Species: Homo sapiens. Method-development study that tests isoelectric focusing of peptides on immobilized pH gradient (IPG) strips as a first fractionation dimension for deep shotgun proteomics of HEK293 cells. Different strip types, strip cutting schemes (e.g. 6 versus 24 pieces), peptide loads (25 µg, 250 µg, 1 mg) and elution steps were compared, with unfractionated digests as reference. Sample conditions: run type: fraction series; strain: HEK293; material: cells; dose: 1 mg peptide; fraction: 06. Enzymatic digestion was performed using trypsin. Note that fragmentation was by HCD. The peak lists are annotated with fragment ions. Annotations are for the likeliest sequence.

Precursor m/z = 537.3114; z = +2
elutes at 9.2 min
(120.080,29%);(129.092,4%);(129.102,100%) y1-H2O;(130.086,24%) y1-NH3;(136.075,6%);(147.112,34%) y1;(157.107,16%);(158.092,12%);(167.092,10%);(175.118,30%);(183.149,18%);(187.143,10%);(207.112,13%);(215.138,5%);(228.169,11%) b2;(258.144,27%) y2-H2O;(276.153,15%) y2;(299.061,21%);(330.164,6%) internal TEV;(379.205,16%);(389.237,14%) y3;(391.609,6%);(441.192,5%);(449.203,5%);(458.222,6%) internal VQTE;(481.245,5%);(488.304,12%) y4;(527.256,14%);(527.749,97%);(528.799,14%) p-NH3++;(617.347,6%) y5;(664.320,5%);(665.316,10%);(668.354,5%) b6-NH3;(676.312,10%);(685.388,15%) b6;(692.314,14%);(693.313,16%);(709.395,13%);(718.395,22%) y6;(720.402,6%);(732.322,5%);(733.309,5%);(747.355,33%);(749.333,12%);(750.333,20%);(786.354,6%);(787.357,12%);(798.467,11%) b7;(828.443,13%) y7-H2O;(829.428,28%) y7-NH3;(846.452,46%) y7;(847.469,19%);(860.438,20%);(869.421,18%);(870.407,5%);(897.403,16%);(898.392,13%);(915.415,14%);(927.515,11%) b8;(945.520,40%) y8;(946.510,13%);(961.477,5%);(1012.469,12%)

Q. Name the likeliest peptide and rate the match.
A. KVQTEVLQ(+0.98)K - 0.99

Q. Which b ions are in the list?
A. b2, b6, b7 and b8.

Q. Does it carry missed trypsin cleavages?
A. The count is 1, after K1.

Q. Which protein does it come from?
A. Probable rRNA-processing protein EBP2 (EBNA1BP2, Q99848), residues 179 to 187.